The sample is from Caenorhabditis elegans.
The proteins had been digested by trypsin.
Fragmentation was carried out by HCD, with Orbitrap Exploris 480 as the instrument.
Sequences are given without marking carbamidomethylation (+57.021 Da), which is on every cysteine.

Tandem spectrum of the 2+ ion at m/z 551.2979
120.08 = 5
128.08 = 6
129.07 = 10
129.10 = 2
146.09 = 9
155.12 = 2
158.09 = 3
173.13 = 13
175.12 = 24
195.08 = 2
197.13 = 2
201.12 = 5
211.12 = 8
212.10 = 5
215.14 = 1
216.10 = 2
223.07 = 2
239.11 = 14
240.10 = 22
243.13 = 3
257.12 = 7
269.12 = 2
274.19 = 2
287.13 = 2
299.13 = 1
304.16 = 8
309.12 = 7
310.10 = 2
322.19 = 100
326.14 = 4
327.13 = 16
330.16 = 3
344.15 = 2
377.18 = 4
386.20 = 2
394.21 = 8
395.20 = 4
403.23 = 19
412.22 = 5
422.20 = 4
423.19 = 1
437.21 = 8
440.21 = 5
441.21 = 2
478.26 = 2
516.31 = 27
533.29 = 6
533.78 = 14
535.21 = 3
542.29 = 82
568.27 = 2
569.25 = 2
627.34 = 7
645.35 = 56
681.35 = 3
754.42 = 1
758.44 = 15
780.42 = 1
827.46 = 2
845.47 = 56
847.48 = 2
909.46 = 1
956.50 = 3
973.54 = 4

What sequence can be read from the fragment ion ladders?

Precursor neutral mass is 1100.581 Da (m/z 551.2979, charge state 2+).

We read the y series from the C-terminus, starting from water plus a proton (19.018):
y1 175.12: +156.10 = R
y2 304.16: +129.04 = E
y3 403.23: +99.07 = V
y4 516.31: +113.08 = L/I
y5 645.35: +129.04 = E
y6 758.44: +113.09 = L/I
y7 845.47: +87.03 = S
End of the y ladder to MH+: 256.12 = a gap consistent with Q + Q

Series: b; read from: N-terminus; start: a proton (1.007):
b2 257.12: +256.11 = a gap consistent with Q + Q
b3 344.15: +87.03 = S

Partial sequence: (256.11 Da)SLELVER. Each L may be isoleucine.

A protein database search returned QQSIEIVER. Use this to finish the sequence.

256.11 Da is QQ, whose residues add up to 256.117.
Peptide mass: 1100.583 Da (calculated).

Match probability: 99%
Peak labels: [(158.09, "y1-NH3"), (173.13, "int(SI-CO)"), (175.12, "y1"), (201.12, "int(SI)"), (215.14, "int(IE-CO)"), (216.10, "int(QS)"), (239.11, "b2-H2O"), (240.10, "b2-NH3"), (243.13, "int(IE)"), (257.12, "b2"), (287.13, "y2-NH3"), (304.16, "y2"), (326.14, "b3-H2O"), (327.13, "b3-NH3"), (330.16, "int(SIE)"), (344.15, "b3"), (386.20, "y3-NH3"), (403.23, "y3"), (440.21, "b4-NH3"), (478.26, "y8-H2O++"), (516.31, "y4"), (542.29, "precursor-H2O++"), (568.27, "b5-H2O"), (569.25, "b5-NH3"), (627.34, "y5-H2O"), (645.35, "y5"), (681.35, "b6-H2O"), (758.44, "y6"), (780.42, "b7-H2O"), (827.46, "y7-H2O"), (845.47, "y7"), (909.46, "b8-H2O"), (956.50, "y8-NH3")]